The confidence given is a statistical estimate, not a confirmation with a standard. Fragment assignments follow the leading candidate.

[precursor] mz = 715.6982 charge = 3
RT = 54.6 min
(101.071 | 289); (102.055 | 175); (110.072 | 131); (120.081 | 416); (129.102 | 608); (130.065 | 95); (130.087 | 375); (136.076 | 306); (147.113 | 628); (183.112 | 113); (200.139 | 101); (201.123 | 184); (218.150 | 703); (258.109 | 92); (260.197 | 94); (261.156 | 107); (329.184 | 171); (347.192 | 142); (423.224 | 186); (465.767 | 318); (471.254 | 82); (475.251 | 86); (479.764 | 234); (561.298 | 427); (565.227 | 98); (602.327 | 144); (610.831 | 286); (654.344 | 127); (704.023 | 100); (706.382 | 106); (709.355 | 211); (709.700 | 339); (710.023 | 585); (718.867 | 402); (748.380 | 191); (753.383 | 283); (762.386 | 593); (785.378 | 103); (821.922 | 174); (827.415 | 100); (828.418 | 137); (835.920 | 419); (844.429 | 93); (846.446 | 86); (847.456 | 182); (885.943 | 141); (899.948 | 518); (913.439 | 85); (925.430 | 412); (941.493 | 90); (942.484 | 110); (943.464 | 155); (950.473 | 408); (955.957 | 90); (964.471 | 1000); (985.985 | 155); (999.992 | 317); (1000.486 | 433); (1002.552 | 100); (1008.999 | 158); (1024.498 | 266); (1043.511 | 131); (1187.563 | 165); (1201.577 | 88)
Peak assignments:
101.071  immonium Q
102.055  immonium E
120.081  immonium F
129.102  y(1)-H2O
130.087  y(1)-NH3
136.076  immonium Y
147.113  y(1)
200.139  y(2)-H2O
201.123  y(2)-NH3
218.150  y(2)
258.109  QE internal
329.184  y(3)-H2O
347.192  y(3)
423.224  b(7)++
471.254  b(8)-NH3++
475.251  y(4)
479.764  b(8)++
561.298  b(9)++
602.327  b(10)-NH3++
610.831  b(10)++
654.344  b(11)++
709.355  y(6)
709.700  prec-H2O+++
710.023  prec-NH3+++
718.867  b(12)++
753.383  b(13)-H2O++
762.386  b(13)++
828.418  b(7)-NH3
835.920  b(14)++
899.948  b(15)++
925.430  y(8)
941.493  b(8)-NH3
955.957  b(16)-NH3++
964.471  b(16)++
985.985  y(17)-H2O++
999.992  b(17)++
1000.486  b(17)++ isotope
1024.498  y(9)
1187.563  y(10)
Proposed peptides:
1. RPRSAYNIYVSESFQEAK (99%)
Modifications: none; Formula: C95H145N27O30; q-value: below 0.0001; Observed mass: 2144.073 Da

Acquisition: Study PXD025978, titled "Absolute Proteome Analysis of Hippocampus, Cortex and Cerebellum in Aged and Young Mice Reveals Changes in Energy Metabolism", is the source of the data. The specimen is from Mus musculus. Recorded for this sample: strain: C57BL/10J; extract: SDS lysate, MED FASP LysC and trypsin digest. Digestion enzyme: trypsin. Spectra from Q Exactive HF, fragmentation method HCD.